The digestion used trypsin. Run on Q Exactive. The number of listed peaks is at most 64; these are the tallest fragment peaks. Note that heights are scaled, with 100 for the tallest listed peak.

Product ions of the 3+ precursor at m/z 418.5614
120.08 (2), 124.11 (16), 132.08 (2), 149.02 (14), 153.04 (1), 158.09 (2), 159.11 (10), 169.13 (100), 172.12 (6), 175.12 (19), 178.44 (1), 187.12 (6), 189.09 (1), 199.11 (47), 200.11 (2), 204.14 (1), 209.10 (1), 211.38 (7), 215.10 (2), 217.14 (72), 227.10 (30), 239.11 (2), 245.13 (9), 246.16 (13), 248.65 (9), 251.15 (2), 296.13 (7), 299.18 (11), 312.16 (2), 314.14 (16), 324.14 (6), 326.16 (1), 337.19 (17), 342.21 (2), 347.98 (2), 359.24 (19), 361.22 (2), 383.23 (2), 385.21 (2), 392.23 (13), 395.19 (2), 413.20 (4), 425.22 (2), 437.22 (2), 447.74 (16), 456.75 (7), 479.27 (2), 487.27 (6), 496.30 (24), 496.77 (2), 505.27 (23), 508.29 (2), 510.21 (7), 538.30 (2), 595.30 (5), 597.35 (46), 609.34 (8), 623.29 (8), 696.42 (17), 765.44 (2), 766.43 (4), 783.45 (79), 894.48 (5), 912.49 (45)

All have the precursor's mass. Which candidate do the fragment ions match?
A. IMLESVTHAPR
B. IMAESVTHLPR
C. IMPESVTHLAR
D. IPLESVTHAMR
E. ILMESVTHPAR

Option: C; peptide: IMPESVTHLAR. A count of matched b and y ions gives 4 for A, 3 for B, 14 for C, 1 for D and 3 for E.

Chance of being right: 99%
Matched peaks: 175.12 [y1], 246.16 [y2], 359.24 [y3], 496.30 [y4], 248.65 [y4++], 597.35 [y5], 299.18 [y5++], 696.42 [y6], 783.45 [y7], 392.23 [y7++], 912.49 [y8], 456.75 [y8++], 505.27 [y9++], 337.19 [y9+++], 245.13 [b2], 158.09 [y1-NH3], 342.21 [y3-NH3], 479.27 [y4-NH3], 765.44 [y7-H2O], 766.43 [y7-NH3], 383.23 [y7-H2O++], 894.48 [y8-H2O], 447.74 [y8-H2O++], 217.14 [a2], 199.11 [int PE-CO], 227.10 [int PE], 239.11 [int TH], 251.15 [int HL], 296.13 [int PES-H2O], 314.14 [int PES], 413.20 [int PESV], 425.22 [int SVTH]